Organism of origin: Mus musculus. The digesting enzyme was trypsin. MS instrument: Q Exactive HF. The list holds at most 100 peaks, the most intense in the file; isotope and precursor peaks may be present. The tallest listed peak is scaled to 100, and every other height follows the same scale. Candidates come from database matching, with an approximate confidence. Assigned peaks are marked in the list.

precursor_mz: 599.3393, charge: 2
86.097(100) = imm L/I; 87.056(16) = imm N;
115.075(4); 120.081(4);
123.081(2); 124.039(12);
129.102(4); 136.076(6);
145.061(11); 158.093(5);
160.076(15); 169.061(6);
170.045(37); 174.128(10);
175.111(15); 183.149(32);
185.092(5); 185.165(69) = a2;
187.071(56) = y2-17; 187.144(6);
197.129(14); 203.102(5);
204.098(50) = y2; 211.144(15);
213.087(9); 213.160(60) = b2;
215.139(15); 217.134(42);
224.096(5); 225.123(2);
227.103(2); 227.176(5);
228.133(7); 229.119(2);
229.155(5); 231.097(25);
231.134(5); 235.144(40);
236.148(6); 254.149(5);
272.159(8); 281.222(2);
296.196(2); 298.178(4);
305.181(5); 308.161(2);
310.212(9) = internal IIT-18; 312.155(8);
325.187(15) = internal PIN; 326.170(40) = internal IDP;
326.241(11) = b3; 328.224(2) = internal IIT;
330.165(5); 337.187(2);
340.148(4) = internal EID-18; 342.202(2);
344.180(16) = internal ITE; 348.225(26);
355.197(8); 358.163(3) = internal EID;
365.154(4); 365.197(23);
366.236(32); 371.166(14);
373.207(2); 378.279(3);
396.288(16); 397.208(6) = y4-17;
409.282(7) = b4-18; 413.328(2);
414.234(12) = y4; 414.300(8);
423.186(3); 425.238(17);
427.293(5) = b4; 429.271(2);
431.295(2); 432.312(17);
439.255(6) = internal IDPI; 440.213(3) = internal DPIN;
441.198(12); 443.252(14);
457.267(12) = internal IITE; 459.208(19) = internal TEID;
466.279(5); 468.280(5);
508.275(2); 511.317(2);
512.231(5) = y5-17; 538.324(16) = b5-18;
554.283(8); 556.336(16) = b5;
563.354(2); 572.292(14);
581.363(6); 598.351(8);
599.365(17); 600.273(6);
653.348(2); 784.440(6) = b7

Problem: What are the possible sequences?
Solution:
  VIITEIDPINA, probability 0.99